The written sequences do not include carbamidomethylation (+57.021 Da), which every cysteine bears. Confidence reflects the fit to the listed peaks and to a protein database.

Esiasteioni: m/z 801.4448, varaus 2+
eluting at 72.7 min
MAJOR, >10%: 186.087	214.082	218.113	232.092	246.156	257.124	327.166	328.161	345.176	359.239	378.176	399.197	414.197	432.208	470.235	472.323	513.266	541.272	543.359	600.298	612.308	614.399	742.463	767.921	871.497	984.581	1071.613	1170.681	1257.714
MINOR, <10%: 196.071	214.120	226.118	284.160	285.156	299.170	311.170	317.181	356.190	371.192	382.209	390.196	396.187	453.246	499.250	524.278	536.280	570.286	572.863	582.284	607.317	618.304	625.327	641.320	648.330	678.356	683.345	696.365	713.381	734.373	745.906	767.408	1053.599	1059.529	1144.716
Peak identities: 214.082 b2-H2O | 232.092 b2 | 246.156 y2 | 317.181 a3 | 327.166 b3-H2O | 345.176 b3 | 359.239 y3 | 371.192 internal LEQ | 414.197 b4-H2O | 432.208 b4 | 472.323 y4 | 513.266 b5-H2O | 543.359 y5 | 600.298 b6-H2O | 614.399 y6 | 618.304 b6 | 713.381 b7-H2O | 742.463 y7 | 871.497 y8 | 984.581 y9 | 1053.599 y10-H2O | 1059.529 b10 | 1071.613 y10 | 1170.681 y11 | 1257.714 y12
Candidate peptides:
#1 (carb)-STLSVSLEQAAILAR, 99%
Modified residues: carbamylation on the N-terminus; Formula: C68H120N20O24; Backbone bonds with an ion: 12 of 14; Organism: Homo sapiens; Residues whose order the peaks leave open: S1-T2, A14-R15

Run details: The sample was prepared from Homo sapiens. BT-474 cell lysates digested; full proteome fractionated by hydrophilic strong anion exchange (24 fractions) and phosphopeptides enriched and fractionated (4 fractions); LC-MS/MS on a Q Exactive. Cleavage enzyme: trypsin. Method used for fragmentation: HCD.